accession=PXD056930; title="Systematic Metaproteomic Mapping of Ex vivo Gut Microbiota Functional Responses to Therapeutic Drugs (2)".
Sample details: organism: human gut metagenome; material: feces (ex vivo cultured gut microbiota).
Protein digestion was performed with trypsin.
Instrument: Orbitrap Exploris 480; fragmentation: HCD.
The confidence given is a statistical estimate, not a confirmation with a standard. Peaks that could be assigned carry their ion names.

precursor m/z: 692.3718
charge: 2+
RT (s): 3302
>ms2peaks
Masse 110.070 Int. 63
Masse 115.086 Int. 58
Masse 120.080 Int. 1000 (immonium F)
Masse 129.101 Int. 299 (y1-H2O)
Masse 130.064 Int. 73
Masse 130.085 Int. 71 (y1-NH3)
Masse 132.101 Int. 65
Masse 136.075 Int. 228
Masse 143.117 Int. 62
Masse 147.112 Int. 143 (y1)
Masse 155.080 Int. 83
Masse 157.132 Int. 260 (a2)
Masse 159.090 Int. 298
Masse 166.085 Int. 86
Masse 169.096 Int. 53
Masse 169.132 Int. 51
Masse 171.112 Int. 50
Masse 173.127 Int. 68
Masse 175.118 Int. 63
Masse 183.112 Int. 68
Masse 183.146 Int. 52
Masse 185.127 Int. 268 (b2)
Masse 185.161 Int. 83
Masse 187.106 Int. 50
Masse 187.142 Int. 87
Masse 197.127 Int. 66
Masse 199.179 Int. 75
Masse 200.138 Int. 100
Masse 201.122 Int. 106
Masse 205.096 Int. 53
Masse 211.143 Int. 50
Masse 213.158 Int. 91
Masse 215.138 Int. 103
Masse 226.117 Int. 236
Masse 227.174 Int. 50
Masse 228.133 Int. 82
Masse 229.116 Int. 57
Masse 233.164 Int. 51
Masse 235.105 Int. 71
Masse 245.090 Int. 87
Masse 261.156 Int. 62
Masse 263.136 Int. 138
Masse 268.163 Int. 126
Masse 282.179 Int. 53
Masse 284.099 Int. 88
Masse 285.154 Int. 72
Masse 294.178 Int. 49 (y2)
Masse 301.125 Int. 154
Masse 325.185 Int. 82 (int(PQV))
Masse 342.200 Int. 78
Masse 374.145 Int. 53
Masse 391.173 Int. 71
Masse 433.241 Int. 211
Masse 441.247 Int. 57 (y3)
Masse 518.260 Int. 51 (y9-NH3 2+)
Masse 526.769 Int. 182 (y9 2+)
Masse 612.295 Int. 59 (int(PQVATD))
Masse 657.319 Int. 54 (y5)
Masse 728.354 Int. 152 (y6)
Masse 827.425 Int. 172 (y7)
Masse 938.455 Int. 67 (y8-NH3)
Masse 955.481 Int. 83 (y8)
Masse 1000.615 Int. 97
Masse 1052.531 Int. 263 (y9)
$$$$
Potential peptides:
1. ALFPQVATDFFK, probability 99%
Chemical formula: C68H98N14O17; Precursor error: +4.1 ppm; Backbone bonds with an ion: 9 of 11; Neutral mass: 1382.729 Da